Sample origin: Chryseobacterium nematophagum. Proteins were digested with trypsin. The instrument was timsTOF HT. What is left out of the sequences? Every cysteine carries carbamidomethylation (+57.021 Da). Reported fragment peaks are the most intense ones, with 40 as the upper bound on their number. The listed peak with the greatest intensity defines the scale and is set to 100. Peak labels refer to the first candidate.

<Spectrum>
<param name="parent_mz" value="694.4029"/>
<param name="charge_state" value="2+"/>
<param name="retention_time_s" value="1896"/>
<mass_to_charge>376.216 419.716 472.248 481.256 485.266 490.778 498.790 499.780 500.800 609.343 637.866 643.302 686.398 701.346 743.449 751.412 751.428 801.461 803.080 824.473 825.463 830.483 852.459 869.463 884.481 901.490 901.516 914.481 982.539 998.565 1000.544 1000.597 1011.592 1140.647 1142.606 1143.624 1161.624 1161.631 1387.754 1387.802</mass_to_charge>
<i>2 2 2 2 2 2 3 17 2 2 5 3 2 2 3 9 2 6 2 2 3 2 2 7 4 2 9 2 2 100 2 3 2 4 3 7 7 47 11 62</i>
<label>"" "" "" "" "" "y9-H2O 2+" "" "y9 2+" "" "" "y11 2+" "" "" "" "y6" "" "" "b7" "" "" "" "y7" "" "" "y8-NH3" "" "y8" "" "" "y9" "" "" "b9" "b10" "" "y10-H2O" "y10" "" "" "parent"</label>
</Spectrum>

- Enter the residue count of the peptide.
  Length: 12 residues.

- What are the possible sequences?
  IIYPASRPLETK, 99%

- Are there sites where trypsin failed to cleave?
  None present.